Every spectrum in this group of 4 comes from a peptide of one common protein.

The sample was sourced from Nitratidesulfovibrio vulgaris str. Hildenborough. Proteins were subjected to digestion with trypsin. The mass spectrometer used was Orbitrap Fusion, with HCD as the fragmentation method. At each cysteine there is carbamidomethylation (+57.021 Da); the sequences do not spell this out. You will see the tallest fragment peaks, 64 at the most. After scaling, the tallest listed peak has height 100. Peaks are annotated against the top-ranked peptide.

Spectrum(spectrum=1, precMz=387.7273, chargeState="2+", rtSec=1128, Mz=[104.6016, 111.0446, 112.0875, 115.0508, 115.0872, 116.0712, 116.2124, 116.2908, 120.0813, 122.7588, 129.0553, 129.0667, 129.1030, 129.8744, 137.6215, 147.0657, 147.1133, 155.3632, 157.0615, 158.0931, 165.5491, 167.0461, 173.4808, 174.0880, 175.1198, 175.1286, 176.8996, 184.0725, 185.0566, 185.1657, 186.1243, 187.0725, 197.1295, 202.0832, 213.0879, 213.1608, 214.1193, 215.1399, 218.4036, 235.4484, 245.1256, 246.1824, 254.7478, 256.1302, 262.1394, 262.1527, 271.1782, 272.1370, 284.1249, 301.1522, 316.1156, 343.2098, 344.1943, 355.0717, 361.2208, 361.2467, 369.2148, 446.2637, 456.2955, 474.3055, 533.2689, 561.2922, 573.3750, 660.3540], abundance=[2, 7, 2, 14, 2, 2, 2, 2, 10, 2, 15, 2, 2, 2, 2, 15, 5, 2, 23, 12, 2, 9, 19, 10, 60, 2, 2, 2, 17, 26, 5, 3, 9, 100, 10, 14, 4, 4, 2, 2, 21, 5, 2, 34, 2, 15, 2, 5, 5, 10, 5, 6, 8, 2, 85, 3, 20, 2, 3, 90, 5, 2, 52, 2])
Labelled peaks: 175.1198: y1 +R, 262.1527: y2 +S, 361.2208: y3 +V, 474.3055: y4 +I, 573.3750: y5 +V, 202.0832: b2 +SN, 301.1522: b3 +V, 158.0931: y1-17, 245.1256: y2-17, 343.2098: y3-18, 344.1943: y3-17, 456.2955: y4-18, 184.0725: b2-18, 185.0566: b2-17, 284.1249: b3-17, 174.0880: a2, 185.1657: internal VI-28, 186.1243: internal NV-28, 213.1608: internal VI, 214.1193: internal NV, 112.0875: Imm-R-17
Candidate: SNVIVSR
P(correct): 0.99
Alternatives: none

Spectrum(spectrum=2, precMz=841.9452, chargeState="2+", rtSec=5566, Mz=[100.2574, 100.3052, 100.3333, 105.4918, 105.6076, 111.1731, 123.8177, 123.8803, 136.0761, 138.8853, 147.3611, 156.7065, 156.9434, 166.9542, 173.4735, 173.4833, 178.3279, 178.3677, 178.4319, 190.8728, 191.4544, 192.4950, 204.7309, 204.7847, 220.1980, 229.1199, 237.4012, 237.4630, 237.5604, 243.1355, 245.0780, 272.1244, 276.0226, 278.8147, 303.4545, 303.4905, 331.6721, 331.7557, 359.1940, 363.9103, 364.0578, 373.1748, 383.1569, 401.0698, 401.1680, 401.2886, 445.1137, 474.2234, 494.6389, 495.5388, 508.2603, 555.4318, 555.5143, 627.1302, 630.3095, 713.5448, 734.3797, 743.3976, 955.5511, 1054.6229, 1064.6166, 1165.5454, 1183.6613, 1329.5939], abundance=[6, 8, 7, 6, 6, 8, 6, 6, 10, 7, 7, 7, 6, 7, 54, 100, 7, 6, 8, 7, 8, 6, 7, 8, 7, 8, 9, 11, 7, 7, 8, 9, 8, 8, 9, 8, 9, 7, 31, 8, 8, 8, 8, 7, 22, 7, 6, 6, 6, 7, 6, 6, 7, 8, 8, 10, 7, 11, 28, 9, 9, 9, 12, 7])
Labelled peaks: 359.1940: y3 +PDK, 474.2234: y4 +D, 630.3095: y6 +GV, 743.3976: y7 +L, 955.5511: y9 +VI, 1054.6229: y10 +V, 1183.6613: y11 +E, 272.1244: b3 +VGD, 401.1680: b4 +E, 383.1569: b4-18, 373.1748: a4
Candidate: VGDEVEVVILGVDPDK
P(correct): 0.99
Alternatives: none

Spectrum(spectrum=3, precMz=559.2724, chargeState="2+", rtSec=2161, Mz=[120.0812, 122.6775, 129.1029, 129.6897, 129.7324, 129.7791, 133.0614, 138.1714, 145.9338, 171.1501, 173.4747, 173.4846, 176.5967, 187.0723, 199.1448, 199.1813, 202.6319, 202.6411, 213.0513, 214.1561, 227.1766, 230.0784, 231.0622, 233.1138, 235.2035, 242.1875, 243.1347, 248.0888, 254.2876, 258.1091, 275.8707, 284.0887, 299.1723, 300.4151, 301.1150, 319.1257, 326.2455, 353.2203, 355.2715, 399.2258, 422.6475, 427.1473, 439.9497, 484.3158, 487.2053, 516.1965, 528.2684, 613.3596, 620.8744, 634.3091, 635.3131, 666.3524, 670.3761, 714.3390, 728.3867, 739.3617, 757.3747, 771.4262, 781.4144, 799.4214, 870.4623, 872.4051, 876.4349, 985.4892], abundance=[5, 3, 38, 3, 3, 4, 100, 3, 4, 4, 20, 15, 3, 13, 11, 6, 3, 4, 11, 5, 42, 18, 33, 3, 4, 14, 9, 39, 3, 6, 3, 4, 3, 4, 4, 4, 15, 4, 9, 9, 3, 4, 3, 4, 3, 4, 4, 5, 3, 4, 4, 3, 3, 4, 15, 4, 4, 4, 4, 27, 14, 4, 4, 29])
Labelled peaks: 133.0614: y1 +N, 248.0888: y2 +D, 319.1257: y3 +A, 242.1875: b2 +LK, 355.2715: b3 +L, 484.3158: b4 +E, 613.3596: b5 +E, 728.3867: b6 +D, 799.4214: b7 +A, 870.4623: b8 +A, 985.4892: b9 +D, 230.0784: y2-18, 231.0622: y2-17, 301.1150: y3-18, 781.4144: b7-18, 771.4262: a7, 187.0723: internal DA, 243.1347: internal LE, 258.1091: internal DAA, 487.2053: internal LEED
Candidate: LKLEEDAADN
P(correct): 0.99
Alternatives: none

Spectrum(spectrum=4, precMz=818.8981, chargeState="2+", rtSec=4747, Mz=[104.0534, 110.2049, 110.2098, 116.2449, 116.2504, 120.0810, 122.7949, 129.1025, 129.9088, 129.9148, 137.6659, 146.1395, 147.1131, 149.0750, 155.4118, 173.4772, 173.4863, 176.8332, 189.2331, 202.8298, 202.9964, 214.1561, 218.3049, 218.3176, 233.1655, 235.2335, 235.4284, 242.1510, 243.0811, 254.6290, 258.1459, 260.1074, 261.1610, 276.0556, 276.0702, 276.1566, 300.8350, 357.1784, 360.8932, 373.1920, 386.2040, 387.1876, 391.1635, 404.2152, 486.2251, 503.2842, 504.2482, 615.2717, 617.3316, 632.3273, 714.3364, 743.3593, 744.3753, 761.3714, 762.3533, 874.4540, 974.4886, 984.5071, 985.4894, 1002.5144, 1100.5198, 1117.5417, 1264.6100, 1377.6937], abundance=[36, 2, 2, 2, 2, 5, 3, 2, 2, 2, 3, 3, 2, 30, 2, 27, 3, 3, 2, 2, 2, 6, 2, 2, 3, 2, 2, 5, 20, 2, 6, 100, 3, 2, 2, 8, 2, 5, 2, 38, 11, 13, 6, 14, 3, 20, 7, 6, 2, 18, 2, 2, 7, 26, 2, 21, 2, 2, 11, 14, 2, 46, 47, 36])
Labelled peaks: 147.1131: y1 +K, 276.1566: y2 +E, 404.2152: y3 +Q, 503.2842: y4 +V, 632.3273: y5 +E, 761.3714: y6 +E, 874.4540: y7 +L, 1002.5144: y8 +Q, 1117.5417: y9 +D, 1264.6100: y10 +F, 1377.6937: y11 +L, 260.1074: b2 +MQ, 373.1920: b3 +L, 129.1025: y1-18, 258.1459: y2-18, 386.2040: y3-18, 387.1876: y3-17, 743.3593: y6-18, 984.5071: y8-18, 985.4894: y8-17, 1100.5198: y9-17, 744.3753: y12-18^2+, 243.0811: b2-17, 214.1561: internal QL-28, 233.1655: internal LF-28, 242.1510: internal QL, 261.1610: internal LF, 357.1784: internal DQL, 391.1635: internal FDQ, 486.2251: internal DQLE, 504.2482: internal QLFD, 104.0534: Imm-M, 120.0810: Imm-F
Candidate: MQLFDQLEEVQEK
P(correct): 0.99
Alternatives: none

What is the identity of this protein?
Small ribosomal subunit protein bS1 (rpsA, Q726F8).

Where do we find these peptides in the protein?
MQLFDQLEEVQEK (108-120), SNVIVSR (180-186), VGDEVEVVILGVDPDK (340-355), LKLEEDAADN (568-577).

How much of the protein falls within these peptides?
8% coverage, from 46 of 577 residues.